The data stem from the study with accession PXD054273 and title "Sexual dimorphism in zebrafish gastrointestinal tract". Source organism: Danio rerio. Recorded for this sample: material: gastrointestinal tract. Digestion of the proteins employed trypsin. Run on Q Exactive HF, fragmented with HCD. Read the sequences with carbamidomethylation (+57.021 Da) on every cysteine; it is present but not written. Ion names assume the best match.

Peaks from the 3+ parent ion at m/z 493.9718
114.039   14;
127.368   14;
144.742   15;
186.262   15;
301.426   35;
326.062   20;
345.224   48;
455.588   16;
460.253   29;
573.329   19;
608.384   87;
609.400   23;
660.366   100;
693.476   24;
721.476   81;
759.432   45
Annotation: {"345.224": "y3", "460.253": "y4", "573.329": "y5", "608.384": "b5", "660.366": "y6", "693.476": "a6", "721.476": "b6", "759.432": "y7"}
Top hit: RQPLLLVSLDGLR
Estimated probability: 99%
Calculated mass: 1478.8933 Da | Error: +0.2 ppm | Matched intensity: 74% | Protein's organism: Danio rerio | Precursor neutral mass: 1478.894 Da | Order taken from the database: R1-L5, G11-R13